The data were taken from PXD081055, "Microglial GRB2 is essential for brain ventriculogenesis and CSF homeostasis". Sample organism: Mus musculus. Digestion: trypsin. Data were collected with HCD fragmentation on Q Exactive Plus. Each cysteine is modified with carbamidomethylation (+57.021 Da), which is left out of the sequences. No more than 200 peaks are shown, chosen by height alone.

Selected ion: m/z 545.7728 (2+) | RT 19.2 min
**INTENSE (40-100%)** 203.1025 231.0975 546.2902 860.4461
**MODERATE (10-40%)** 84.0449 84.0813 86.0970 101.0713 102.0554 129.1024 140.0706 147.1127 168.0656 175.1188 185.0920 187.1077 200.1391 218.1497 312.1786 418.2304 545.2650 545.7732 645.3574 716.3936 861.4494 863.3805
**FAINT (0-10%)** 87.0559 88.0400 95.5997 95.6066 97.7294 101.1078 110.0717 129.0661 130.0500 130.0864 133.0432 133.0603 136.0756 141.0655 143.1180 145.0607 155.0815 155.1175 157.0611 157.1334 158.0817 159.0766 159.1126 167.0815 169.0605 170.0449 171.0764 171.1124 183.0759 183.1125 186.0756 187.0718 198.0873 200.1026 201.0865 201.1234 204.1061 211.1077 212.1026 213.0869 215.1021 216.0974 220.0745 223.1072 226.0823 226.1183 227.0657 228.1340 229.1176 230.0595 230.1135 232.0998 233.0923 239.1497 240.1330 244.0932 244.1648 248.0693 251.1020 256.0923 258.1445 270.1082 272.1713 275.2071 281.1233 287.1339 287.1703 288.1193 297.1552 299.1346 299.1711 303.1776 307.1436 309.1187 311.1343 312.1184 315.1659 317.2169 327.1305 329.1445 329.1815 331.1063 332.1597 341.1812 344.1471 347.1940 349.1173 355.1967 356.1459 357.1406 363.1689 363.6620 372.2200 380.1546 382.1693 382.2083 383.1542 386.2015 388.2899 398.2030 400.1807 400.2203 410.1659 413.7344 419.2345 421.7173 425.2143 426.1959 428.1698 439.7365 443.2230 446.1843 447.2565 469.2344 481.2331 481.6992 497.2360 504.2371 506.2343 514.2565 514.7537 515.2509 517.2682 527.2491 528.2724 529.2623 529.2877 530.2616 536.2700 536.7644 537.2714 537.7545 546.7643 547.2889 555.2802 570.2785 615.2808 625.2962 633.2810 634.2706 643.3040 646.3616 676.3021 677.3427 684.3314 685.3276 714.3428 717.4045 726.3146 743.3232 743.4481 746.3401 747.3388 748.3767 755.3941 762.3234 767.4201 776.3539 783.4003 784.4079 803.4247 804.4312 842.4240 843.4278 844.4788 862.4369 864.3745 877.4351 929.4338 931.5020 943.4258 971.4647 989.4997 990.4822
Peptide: TEGSAVQAEAK, near certain, 99%
Modified residues: none | Theoretical neutral mass: 1089.5302 Da | Error: +0.8 ppm | Share of listed intensity explained: 53% | Bonds covered: 8 of 10 | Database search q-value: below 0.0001 | Protein's organism: Mus musculus | Measured neutral mass: 1089.531 Da
What each peak is: y1 (147.1127), y2 (218.1497), y3 (347.1940), y4 (418.2304), y6 (645.3574), y7 (716.3936), y8 (803.4247), y9 (860.4461), b2 (231.0975), b3 (288.1193), b5 (446.1843), y1-18 (129.1024), y1-17 (130.0864), y2-18 (200.1391), y2-17 (201.1234), y3-18 (329.1815), y4-18 (400.2203), y5-18 (528.2724), y5-17 (529.2623), y9-18^2 (421.7173), b2-18 (213.0869), b3-18 (270.1082), b4-18 (357.1406), b6-18 (527.2491), a2 (203.1025), precursor-18^2 (536.7644), precursor^2 (545.7732), internal SA-18 (141.0655), internal AV-28 (143.1180), internal GS (145.0607), internal SA (159.0766), internal EG-18 (169.0605), internal AV (171.1124), internal AE-18 (183.0759), internal EG (187.0718), internal GSA-18 (198.0873), internal QA (200.1026), internal AE (201.0865), internal GSA (216.0974), internal VQ (228.1340), internal SAV-18 (240.1330), internal SAV (258.1445), internal AVQ (299.1711), internal QAE-18 (311.1343), internal GSAV (315.1659), internal QAE (329.1445), internal SAVQ (386.2015), internal QAEA (400.1807), imm. E-18 (84.0449), imm. K-17 (84.0813), imm. Q (101.0713), imm. K (101.1078), imm. E (102.0554), a2 iso1 (204.1061), b2 iso1 (232.0998), y4 iso1 (419.2345), y5-17 iso1 (530.2616), y6 iso1 (646.3616), y8 iso1 (804.4312), y9 iso1 (861.4494)